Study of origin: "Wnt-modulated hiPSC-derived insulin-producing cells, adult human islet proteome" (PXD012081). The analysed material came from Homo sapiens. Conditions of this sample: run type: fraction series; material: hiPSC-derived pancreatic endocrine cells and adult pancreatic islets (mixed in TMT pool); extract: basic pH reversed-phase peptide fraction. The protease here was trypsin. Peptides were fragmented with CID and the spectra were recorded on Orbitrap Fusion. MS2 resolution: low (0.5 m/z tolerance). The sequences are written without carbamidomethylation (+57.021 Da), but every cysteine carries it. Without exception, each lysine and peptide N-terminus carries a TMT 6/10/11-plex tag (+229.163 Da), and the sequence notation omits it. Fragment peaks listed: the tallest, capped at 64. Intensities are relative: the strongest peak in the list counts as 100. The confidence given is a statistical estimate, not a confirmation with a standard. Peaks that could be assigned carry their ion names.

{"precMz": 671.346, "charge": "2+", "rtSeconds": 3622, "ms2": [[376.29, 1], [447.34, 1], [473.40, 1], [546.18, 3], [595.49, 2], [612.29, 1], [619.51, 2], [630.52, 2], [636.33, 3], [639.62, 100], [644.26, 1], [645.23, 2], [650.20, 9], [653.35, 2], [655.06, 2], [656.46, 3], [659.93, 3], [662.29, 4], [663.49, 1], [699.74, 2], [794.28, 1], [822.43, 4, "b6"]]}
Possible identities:
- SMFAGVPTM(+15.99)R | probable
Elemental formula: C55[13C]4H97N14[15N]O16S2
Share of listed intensity explained: 3%
Backbone bonds with an ion: 1 of 9
Taxon: Homo sapiens